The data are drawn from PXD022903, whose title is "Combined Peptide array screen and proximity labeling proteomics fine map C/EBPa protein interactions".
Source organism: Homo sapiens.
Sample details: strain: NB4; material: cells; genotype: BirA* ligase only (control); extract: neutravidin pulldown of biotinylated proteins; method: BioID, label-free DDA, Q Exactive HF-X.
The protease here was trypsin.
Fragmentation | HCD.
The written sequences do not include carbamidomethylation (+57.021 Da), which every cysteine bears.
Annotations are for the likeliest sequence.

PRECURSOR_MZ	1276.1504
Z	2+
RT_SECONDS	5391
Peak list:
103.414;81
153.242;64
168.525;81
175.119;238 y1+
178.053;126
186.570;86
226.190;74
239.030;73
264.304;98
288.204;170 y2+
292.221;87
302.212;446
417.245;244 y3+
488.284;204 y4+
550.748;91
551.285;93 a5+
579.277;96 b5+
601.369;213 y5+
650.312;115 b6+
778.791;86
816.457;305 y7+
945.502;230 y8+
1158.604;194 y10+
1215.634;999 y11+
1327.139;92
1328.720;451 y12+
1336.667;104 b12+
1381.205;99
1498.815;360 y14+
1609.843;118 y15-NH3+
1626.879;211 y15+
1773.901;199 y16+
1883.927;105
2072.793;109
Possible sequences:
  YSSQLAQM[Oxidation]QGLIGNVESQLAEIR - 99%
Molecular formula: C108H179N31O38S
Calculated monoisotopic mass: 2550.2748 Da
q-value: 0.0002
Measured neutral mass: 2550.286 Da
Order not shown by the fragments: Y1-L5, G10-L11, N14-V15, S17-Q18